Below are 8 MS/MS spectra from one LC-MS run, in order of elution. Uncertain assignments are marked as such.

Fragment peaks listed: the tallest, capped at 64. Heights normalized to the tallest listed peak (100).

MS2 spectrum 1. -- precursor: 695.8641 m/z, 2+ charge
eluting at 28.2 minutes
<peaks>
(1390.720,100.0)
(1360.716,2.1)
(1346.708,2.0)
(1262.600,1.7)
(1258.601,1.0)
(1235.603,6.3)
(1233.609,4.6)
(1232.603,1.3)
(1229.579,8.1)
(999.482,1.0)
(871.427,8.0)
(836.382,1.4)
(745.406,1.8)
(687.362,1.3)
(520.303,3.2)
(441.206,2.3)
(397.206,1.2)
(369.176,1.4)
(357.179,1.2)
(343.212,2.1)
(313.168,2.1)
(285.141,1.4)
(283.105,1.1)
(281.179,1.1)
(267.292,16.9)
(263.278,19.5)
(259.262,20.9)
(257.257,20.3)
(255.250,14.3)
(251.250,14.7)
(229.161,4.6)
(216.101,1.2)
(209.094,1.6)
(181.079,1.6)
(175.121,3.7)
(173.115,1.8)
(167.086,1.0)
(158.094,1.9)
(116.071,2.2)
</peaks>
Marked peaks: y1 at 175.121; y8 at 871.427; y9 at 999.482; b2 at 520.303; b4 at 745.406; y1-NH3 at 158.094; y4-NH3 at 441.206; p-NH3²⁺ at 687.362; p at 1390.720
Top hit: [TMTpro]-SQPQTSPEGR, probable
Modifications: a TMTpro tag on the N-terminus | Measured neutral mass: 1389.714 Da

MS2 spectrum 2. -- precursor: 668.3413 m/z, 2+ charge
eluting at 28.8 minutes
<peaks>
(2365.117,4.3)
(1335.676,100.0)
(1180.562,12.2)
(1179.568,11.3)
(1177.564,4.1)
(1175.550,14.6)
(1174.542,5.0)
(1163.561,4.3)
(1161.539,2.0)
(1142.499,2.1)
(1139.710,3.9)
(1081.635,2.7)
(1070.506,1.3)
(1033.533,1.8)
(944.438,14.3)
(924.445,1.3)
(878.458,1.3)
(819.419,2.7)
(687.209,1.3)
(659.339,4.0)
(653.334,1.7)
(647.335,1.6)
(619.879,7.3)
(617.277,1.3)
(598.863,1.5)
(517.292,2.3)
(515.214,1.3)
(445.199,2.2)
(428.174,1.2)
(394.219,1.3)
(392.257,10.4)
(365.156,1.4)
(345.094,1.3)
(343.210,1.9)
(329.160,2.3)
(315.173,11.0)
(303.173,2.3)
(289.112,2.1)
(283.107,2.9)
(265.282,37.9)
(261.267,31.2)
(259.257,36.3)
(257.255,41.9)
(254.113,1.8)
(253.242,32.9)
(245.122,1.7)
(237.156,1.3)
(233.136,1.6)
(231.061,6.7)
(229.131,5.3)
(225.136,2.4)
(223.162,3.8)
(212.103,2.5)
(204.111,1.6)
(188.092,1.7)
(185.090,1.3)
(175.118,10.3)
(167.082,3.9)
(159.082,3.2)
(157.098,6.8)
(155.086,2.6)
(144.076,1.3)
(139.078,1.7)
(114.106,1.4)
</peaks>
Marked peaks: y1 at 175.118; y10 at 944.438; b6 at 819.419; y2-NH3 at 229.131; y3-H2O at 315.173; p-H2O²⁺ at 659.339; p at 1335.676
Top hit: [TMTpro]-SPGGSESPSAR, probable
Modifications: a TMTpro tag on the N-terminus | Measured neutral mass: 1334.668 Da

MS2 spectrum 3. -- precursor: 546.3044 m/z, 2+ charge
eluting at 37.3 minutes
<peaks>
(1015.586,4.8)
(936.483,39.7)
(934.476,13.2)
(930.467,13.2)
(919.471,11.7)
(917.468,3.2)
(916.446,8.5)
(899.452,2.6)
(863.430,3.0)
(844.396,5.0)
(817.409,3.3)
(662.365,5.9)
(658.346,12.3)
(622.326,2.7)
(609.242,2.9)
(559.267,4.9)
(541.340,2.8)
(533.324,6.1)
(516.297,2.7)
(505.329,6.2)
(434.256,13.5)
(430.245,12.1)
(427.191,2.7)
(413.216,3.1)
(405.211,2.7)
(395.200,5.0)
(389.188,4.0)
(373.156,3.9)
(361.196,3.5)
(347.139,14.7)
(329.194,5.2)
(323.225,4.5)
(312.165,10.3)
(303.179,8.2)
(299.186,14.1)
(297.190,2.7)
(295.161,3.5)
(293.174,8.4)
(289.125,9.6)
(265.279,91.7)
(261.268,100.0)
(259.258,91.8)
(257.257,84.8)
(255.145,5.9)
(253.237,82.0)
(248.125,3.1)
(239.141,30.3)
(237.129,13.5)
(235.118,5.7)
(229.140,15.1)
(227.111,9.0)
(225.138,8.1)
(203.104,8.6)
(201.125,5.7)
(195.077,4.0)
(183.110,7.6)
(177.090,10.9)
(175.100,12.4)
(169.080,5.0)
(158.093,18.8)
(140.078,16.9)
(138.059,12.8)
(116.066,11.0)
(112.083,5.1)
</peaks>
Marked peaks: y3 at 329.194; y4 at 430.245; y6 at 658.346; b1 at 434.256; b2 at 533.324; b3 at 662.365; y1-NH3 at 158.093; y2-NH3 at 255.145; y3-NH3 at 312.165; y4-NH3 at 413.216; a2 at 505.329
Top hit: [TMTpro]-EVETGPR, probable
Modifications: a TMTpro tag on the N-terminus | Measured neutral mass: 1090.594 Da

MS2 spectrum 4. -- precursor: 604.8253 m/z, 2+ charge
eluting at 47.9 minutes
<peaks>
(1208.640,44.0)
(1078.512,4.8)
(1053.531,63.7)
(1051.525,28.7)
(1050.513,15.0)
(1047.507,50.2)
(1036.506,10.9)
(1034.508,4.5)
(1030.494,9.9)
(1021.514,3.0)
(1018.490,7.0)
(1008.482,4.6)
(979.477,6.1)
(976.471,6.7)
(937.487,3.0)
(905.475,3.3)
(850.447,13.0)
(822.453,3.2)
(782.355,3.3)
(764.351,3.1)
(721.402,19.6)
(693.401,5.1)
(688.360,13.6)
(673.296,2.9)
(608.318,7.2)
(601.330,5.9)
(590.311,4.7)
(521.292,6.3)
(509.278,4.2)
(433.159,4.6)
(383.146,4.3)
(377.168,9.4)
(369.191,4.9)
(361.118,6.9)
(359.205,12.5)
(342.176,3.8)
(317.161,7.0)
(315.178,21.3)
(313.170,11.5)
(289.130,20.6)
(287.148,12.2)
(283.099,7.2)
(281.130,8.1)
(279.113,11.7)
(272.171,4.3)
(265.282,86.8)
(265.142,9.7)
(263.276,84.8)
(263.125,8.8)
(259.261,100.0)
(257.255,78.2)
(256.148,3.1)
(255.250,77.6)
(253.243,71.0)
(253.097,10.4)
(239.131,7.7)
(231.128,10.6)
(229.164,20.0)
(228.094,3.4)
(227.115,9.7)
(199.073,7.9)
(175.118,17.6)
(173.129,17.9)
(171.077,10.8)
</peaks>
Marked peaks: y1 at 175.118; y2 at 272.171; y3 at 359.205; y5 at 601.330; y6 at 688.360; b2 at 521.292; b3 at 608.318; b4 at 721.402; b5 at 850.447; b6 at 937.487; y3-NH3 at 342.176; b3-H2O at 590.311; a5 at 822.453; p at 1208.640
Top hit: [TMTpro]-SESLESPR, probable
Modifications: a TMTpro tag on the N-terminus | Measured neutral mass: 1207.636 Da

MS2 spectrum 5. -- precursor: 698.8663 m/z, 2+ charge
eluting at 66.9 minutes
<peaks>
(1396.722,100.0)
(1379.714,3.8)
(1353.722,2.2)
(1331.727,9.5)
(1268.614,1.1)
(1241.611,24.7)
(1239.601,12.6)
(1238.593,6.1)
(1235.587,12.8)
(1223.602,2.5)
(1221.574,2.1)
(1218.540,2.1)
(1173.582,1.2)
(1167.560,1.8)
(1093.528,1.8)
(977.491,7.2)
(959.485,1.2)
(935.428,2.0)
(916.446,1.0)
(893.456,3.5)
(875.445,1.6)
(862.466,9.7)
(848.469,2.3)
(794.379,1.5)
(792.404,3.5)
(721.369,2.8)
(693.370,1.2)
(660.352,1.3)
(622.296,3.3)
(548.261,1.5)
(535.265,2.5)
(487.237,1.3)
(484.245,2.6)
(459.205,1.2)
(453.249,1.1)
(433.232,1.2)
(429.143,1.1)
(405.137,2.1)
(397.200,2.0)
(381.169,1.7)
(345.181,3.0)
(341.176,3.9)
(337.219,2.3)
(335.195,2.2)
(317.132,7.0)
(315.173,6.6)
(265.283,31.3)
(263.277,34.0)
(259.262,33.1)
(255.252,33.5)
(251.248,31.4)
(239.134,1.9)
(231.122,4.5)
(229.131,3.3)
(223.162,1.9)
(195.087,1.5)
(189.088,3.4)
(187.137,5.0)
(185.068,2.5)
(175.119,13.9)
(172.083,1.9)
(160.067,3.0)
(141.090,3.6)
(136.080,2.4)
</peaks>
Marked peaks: y1 at 175.119; y8 at 862.466; y9 at 977.491; b2 at 535.265; b3 at 622.296; b4 at 721.369; b5 at 792.404; b6 at 893.456; y9-H2O at 959.485; b6-H2O at 875.445; a4 at 693.370; p at 1396.722
Top hit: [TMTpro]-DDSVATLSER, probable
Modifications: a TMTpro tag on the N-terminus | Measured neutral mass: 1395.718 Da

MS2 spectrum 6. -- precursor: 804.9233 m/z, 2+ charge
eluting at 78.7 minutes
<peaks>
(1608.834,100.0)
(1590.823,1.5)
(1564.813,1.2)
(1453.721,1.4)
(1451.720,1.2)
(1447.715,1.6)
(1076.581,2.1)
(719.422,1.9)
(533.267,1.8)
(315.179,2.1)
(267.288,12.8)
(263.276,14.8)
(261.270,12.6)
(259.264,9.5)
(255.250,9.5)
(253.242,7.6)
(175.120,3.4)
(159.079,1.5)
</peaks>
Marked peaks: y1 at 175.120; y4 at 533.267; b4 at 719.422; b7 at 1076.581; p at 1608.834
Top hit: [TMTpro]-TEAILEDEQTR, probable
Modifications: a TMTpro tag on the N-terminus | Measured neutral mass: 1607.832 Da

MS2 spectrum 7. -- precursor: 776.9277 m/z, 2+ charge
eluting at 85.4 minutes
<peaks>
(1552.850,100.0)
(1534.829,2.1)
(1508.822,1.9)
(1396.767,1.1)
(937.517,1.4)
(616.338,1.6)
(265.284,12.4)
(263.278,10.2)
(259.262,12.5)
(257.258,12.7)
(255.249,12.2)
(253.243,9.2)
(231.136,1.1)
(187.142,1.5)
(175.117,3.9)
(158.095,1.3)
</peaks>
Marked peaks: y1 at 175.117; y5 at 616.338; b6 at 937.517; y1-NH3 at 158.095; p at 1552.850
Top hit: [TMTpro]-STTTLEQEIAR, possible
Measured neutral mass: 1551.841 Da

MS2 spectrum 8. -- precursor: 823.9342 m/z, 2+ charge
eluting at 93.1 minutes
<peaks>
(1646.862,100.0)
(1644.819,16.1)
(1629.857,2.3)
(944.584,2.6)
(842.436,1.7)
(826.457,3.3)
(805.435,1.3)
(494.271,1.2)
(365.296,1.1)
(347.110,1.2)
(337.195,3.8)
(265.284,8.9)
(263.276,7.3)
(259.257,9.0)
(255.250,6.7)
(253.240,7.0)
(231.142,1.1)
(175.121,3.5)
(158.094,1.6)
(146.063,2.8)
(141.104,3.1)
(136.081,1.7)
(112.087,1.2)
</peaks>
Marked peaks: y1 at 175.121; y1-NH3 at 158.094; y5-NH3 at 494.271; a1 at 146.063; p at 1646.862; R-NH3 immonium at 112.087
Top hit: [Acetyl]-MREEAPAPLVPPAAR, possible
Measured neutral mass: 1645.854 Da

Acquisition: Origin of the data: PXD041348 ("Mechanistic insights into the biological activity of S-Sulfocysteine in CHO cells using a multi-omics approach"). Organism of origin: Cricetulus griseus. Recorded for this sample: run type: fraction series; strain: CHO-K1 GS; material: cells; extract: tryptic peptides, high pH reversed-phase fraction; fraction: fraction 1. Peptides were produced with trypsin as the protease. Data acquired on timsTOF Pro.